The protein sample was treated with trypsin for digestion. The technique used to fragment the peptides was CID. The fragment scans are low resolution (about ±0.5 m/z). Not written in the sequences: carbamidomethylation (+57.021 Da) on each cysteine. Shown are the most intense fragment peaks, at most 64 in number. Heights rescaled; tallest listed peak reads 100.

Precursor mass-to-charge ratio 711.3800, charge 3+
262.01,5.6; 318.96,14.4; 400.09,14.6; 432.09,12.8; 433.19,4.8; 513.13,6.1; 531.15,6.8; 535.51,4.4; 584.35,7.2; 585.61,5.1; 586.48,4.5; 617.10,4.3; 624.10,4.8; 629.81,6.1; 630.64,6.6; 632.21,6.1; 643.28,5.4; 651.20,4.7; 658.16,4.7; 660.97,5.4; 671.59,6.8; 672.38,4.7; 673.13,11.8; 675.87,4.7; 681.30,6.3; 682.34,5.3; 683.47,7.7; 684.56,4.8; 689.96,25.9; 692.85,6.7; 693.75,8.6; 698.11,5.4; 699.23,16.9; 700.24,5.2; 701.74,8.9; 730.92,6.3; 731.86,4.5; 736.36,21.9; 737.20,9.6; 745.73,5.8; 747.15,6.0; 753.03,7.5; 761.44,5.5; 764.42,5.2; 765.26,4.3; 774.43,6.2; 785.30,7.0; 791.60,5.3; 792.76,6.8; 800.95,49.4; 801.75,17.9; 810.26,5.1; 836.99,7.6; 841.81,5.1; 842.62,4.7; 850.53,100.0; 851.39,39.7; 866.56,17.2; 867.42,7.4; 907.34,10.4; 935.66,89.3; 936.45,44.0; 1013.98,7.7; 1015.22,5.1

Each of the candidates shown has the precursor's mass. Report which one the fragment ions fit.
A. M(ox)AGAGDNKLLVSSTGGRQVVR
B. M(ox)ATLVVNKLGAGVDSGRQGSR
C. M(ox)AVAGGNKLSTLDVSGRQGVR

(B)
Compare the matched b and y ions: 4 for A, 15 for B and 5 for C.

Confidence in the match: 95%
Fragment assignments: 262.01 -> y2, 318.96 -> y3, 432.09 -> y8(2+), 800.95 -> y16(2+), 850.53 -> y17(2+), 693.75 -> b14(2+), 935.66 -> b19(2+), 907.34 -> y18(2+) or b18(2+)